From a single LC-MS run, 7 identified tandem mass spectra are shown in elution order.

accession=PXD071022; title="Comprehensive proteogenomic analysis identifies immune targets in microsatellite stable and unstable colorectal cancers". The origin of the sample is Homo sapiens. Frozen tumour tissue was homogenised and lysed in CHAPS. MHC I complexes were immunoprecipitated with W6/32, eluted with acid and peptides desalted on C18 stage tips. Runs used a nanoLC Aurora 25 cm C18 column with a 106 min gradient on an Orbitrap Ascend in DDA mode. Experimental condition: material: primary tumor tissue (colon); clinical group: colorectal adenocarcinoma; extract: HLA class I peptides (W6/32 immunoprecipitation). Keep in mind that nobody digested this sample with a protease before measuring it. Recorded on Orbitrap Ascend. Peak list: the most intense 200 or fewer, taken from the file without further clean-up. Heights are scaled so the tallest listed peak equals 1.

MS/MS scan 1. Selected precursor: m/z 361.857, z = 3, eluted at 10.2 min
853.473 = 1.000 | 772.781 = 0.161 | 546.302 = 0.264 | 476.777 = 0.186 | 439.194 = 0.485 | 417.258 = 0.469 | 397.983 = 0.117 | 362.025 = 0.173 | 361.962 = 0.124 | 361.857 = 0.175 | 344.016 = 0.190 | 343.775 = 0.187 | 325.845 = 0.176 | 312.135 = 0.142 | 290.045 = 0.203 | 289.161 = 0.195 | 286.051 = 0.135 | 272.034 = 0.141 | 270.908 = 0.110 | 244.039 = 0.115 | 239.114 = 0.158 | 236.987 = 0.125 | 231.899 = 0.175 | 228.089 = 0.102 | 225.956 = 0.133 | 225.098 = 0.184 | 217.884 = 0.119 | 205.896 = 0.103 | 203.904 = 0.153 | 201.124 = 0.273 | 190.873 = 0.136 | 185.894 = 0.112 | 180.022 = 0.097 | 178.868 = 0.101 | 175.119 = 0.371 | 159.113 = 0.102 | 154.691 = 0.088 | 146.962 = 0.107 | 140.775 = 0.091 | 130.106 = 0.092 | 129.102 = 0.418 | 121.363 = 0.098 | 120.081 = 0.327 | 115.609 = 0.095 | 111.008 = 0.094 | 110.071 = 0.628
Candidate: HSVDVEKNR
Confidence: 99%
Bond coverage: 6 of 8
Peak annotations: y1 (175.119), y2 (289.161), y3 (417.258), y4 (546.302), b2 (225.098), b4 (439.194), precursor+++ (361.857), imm. H (110.071)

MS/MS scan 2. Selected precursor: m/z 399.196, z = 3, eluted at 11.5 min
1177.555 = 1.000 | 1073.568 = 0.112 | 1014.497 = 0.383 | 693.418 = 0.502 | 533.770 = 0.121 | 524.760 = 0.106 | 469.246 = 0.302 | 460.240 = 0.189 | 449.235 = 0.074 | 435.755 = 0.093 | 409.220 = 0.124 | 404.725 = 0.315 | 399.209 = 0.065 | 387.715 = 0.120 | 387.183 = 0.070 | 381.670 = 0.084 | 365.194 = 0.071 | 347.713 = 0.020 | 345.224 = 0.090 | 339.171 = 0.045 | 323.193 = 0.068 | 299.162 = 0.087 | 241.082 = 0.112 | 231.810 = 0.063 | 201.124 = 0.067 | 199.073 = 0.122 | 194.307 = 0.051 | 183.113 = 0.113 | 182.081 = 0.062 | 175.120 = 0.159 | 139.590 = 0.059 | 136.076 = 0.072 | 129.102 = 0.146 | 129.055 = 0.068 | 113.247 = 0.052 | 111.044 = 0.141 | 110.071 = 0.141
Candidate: EEEDRKARY
Confidence: 99%
Bond coverage: 6 of 8
Peak annotations: y1 (182.081), y3 (409.220), y5 (693.418), y6++ (404.725), y7++ (469.246), y8++ (533.770), b8 (1014.497), y7-H2O++ (460.240), y8-H2O++ (524.760), b2-H2O (241.082), imm. Y (136.076)

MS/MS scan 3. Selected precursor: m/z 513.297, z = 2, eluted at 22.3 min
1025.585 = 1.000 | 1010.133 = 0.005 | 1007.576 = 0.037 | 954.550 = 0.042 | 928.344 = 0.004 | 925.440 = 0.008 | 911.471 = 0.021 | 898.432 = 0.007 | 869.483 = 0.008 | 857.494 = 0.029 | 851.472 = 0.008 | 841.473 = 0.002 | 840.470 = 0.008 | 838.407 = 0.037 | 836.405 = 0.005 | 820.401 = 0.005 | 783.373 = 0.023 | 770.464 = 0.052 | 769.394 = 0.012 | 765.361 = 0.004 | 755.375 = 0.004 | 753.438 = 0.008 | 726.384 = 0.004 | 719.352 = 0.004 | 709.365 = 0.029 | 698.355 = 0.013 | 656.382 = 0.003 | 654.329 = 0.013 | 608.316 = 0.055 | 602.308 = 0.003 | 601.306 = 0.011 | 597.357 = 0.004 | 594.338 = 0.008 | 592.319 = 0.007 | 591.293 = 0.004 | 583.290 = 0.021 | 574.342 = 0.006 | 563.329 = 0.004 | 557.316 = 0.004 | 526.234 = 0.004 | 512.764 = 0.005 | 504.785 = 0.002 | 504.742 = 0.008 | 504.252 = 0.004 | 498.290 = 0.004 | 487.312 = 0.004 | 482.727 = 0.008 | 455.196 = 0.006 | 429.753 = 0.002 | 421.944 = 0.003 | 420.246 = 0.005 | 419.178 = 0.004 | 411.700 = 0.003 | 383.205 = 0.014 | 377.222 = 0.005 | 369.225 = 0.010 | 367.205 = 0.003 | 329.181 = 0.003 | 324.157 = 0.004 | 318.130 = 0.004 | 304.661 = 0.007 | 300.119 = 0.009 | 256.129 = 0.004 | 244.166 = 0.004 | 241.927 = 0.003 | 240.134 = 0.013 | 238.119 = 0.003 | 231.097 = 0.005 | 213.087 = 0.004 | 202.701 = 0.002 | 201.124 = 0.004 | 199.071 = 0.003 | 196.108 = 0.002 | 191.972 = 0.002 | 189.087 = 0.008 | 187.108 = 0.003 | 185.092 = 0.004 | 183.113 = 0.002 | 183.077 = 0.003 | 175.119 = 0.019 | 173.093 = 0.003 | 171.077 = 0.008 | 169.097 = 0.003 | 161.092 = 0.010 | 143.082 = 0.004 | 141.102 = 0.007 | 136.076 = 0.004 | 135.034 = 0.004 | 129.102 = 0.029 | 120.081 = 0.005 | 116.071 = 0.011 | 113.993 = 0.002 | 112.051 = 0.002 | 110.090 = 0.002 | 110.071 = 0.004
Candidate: APSPVSGVRR
Confidence: 90%
Bond coverage: 6 of 9
Peak annotations: y1 (175.119), y4 (487.312), y5 (574.342), y7 (770.464), y8 (857.494), y9 (954.550), b2 (169.097), b3 (256.129), b9 (851.472), y5-NH3 (557.316), y6-NH3 (656.382), y7-NH3 (753.438), y7-NH3++ (377.222), y8-NH3 (840.470), y8-H2O++ (420.246), b3-H2O (238.119), a2 (141.102), precursor-NH3++ (504.785), precursor (1025.585), y8-NH3 isotope (841.473)

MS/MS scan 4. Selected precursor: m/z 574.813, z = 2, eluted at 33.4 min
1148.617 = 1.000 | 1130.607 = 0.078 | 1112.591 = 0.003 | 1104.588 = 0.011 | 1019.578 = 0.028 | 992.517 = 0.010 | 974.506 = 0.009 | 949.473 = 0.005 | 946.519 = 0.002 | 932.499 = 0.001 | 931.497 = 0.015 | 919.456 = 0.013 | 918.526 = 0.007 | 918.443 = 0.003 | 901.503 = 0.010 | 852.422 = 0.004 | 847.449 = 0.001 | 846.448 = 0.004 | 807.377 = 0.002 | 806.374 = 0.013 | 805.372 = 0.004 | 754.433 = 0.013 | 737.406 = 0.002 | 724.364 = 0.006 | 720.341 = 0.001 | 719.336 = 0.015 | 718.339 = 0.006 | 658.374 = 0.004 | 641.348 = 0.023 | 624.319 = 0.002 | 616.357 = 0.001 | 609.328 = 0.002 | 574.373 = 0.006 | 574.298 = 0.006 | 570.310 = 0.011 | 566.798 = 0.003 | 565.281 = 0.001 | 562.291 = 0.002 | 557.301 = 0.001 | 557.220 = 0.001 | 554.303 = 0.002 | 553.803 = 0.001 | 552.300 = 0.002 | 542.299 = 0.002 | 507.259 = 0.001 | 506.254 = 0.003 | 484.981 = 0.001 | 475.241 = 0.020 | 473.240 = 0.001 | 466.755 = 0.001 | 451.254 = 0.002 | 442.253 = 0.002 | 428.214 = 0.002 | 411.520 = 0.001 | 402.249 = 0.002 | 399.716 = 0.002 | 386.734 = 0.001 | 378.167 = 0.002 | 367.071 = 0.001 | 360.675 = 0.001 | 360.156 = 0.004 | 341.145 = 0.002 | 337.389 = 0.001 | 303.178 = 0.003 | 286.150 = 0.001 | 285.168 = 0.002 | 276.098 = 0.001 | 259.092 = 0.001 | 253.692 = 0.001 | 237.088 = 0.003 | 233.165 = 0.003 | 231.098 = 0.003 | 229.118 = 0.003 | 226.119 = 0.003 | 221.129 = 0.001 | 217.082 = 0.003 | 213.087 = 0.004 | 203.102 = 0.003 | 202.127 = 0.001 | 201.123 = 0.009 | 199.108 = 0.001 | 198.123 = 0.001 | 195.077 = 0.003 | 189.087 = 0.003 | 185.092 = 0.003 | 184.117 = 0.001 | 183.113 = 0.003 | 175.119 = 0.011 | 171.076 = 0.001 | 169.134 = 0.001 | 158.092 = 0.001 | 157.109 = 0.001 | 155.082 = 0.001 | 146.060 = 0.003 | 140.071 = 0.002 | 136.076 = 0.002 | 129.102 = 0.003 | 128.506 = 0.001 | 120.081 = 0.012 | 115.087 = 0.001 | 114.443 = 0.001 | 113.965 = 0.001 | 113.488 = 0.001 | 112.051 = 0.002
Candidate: ETFLAQRQR
Confidence: 90%
Bond coverage: 7 of 8
Peak annotations: y1 (175.119), y2 (303.178), y5 (658.374), y7 (918.526), y8 (1019.578), b2 (231.098), b3 (378.167), b5 (562.291), b7 (846.448), b8 (974.506), y1-H2O (157.109), y1-NH3 (158.092), y2-H2O (285.168), y2-NH3 (286.150), y3-NH3 (442.253), y4-NH3 (570.310), y5-NH3 (641.348), y6-NH3 (754.433), y7-NH3 (901.503), y7-NH3++ (451.254), b2-H2O (213.087), b3-H2O (360.156), b4-H2O (473.240), a2 (203.102), precursor (1148.617), imm. F (120.081), b7 isotope (847.449)

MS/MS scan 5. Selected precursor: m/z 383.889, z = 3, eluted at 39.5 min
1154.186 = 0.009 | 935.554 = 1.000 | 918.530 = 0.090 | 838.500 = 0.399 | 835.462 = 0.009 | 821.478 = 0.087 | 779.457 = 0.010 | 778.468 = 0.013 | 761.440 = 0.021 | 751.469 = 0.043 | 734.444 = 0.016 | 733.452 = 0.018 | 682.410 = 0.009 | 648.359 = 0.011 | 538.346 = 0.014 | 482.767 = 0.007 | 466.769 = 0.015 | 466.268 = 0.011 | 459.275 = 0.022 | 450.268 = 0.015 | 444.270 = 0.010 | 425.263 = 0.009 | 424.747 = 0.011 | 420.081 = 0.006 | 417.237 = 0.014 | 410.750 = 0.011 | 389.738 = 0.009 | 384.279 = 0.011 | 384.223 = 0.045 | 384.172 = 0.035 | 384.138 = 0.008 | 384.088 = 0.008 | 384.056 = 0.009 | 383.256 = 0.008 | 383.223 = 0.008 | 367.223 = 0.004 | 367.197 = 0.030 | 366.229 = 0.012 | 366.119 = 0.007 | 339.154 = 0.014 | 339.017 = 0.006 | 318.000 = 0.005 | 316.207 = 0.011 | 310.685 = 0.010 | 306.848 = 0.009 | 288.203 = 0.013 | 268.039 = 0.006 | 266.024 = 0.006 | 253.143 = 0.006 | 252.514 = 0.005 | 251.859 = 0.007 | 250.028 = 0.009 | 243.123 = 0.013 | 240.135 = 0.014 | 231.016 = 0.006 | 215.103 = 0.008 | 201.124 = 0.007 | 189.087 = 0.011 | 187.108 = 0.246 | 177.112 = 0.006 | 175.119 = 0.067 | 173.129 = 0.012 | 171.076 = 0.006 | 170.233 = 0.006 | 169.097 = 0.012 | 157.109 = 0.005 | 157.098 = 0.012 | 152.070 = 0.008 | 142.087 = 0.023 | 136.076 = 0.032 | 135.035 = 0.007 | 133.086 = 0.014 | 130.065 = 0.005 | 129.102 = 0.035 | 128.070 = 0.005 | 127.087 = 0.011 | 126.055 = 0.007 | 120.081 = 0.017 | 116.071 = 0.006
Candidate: DVPSGRLHLR
Confidence: 99%
Bond coverage: 7 of 9
Peak annotations: y1 (175.119), y2 (288.203), y3 (425.263), y4 (538.346), y6 (751.469), y7 (838.500), y8 (935.554), b2 (215.103), y1-H2O (157.109), y6-NH3 (734.444), y7-NH3 (821.478), y7-H2O++ (410.750), y8-NH3 (918.530), y8-H2O++ (459.275), a2 (187.108), int(PSGRLH) (648.359)

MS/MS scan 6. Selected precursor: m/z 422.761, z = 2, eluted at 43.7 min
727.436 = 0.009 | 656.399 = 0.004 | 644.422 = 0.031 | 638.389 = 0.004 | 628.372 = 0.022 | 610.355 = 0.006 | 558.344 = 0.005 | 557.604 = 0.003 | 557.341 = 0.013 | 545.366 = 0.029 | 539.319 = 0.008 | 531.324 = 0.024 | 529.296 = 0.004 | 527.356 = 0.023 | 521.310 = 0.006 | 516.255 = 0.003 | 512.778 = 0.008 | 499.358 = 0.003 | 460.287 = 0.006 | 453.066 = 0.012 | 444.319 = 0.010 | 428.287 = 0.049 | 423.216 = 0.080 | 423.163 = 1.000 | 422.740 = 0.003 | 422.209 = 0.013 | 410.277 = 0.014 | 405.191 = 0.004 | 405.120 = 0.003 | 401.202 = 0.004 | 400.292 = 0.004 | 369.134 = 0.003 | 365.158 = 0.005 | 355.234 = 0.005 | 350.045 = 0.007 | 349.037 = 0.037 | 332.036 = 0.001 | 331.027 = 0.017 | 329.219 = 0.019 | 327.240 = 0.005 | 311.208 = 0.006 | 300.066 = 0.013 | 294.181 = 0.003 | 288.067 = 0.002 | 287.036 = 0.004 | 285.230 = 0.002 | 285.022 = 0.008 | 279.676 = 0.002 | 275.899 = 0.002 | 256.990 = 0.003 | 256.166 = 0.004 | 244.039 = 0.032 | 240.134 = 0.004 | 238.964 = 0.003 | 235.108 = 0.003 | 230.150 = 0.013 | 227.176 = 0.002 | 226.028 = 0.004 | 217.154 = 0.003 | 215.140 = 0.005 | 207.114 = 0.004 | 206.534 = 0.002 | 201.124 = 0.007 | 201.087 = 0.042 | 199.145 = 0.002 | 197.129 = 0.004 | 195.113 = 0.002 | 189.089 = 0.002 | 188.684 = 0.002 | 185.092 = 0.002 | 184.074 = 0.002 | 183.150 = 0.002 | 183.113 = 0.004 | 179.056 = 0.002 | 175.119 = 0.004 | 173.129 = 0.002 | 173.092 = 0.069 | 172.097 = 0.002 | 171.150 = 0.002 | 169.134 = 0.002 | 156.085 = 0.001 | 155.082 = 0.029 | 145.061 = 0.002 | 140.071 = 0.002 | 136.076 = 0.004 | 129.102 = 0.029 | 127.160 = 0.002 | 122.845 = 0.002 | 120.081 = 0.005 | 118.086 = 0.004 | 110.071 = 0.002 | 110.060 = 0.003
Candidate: AEVTKVVV
Confidence: 99%
Bond coverage: 6 of 7
Peak annotations: y1 (118.086), y2 (217.154), y4 (444.319), y5 (545.366), b2 (201.087), b4 (401.202), b5 (529.296), b6 (628.372), b7 (727.436), y2-H2O (199.145), y5-H2O (527.356), b6-H2O (610.355), a2 (173.092), int(VTK-H2O) (311.208), int(KVV) (327.240), int(VTK) (329.219), int(VTKV) (428.287)

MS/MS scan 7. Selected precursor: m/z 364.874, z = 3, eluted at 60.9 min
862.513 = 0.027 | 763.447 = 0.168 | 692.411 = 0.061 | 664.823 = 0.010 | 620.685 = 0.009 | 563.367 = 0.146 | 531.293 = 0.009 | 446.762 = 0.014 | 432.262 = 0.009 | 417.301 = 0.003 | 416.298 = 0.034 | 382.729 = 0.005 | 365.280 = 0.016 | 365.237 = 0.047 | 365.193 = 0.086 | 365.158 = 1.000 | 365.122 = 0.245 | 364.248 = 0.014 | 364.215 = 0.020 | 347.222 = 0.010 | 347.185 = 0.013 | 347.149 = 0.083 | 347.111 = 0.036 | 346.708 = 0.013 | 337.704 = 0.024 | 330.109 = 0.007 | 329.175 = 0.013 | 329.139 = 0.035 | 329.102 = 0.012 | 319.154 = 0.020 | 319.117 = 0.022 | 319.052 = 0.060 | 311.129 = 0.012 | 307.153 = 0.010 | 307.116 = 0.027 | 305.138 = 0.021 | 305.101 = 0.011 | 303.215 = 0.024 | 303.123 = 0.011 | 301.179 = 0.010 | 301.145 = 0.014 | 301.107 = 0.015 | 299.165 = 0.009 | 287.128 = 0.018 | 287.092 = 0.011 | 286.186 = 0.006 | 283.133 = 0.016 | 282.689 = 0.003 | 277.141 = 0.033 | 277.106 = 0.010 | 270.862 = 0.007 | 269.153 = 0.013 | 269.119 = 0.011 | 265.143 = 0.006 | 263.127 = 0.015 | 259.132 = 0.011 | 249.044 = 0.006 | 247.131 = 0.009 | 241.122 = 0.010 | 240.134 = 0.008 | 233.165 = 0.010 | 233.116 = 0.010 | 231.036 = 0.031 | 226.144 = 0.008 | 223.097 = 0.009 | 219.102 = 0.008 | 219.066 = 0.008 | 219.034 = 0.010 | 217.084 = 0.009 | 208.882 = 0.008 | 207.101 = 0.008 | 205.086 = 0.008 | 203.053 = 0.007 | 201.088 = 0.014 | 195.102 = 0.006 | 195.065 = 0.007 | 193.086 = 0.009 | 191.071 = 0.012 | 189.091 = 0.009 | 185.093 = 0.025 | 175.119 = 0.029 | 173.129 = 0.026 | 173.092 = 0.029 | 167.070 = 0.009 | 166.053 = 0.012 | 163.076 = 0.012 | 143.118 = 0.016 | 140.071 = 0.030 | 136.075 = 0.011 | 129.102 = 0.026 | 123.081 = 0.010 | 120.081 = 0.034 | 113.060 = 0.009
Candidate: ETVAEFIKR
Confidence: 99%
Bond coverage: 7 of 8
Peak annotations: y1 (175.119), y2 (303.215), y3 (416.298), y4 (563.367), y5 (692.411), y5++ (346.708), y6 (763.447), y7 (862.513), y2-NH3 (286.186), y5-H2O++ (337.704), imm. F (120.081), y3 isotope (417.301)